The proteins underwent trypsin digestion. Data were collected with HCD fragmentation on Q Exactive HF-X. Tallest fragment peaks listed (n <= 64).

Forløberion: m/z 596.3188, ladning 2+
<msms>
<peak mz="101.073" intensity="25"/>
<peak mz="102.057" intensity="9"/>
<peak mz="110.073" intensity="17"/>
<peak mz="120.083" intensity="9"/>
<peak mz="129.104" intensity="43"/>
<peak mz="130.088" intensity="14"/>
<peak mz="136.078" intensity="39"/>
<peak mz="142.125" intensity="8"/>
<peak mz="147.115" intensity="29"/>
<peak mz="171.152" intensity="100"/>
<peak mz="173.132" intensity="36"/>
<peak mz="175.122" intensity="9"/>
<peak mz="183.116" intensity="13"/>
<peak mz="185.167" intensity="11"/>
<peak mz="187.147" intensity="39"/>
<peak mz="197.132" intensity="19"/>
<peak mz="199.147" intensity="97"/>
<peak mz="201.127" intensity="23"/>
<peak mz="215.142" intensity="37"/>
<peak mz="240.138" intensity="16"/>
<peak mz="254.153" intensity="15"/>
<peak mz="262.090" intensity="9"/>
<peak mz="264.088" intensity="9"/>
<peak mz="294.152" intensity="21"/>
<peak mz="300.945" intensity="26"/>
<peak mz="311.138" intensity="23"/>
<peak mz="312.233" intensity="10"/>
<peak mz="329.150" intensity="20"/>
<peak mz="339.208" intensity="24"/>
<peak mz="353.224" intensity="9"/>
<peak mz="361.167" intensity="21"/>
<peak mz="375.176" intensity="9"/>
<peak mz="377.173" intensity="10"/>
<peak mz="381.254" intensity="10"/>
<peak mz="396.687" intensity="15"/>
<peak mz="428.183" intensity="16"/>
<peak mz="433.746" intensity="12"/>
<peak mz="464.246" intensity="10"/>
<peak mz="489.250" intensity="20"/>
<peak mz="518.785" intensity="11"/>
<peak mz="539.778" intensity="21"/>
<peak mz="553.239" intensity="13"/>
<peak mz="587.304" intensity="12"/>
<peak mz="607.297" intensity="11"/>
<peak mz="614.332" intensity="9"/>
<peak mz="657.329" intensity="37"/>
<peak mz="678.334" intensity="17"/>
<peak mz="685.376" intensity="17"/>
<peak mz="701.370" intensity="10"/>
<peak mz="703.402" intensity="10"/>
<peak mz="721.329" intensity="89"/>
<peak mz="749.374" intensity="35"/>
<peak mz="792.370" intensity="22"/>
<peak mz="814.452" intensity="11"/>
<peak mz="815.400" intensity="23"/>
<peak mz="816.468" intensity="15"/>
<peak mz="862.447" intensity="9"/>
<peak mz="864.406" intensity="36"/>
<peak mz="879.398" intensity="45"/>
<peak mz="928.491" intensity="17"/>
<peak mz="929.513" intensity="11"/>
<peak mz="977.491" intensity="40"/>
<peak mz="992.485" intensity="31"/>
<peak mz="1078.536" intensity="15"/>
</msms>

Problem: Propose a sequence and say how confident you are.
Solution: LTLDEEEKSK
Match probability: 0.95

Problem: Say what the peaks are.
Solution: {"y1-H2O": 129.104, "y8": 977.491, "a2": 187.147, "b2": 215.142, "y7": 864.406, "y6": 749.374, "y1": 147.115, "y9²⁺": 539.778, "y8²⁺": 489.250, "b2-H2O": 197.132, "y9": 1078.536, "y1-NH3": 130.088, "prec-H2O²⁺": 587.304, "immonium E": 102.057}
Probably mixed in: VVISAPASGDM(ox)K [z=2] - b2 199.147, y2 294.152, b3 312.233, y5 553.239, y7 721.329, y8 792.370, y9 879.398, y10 992.485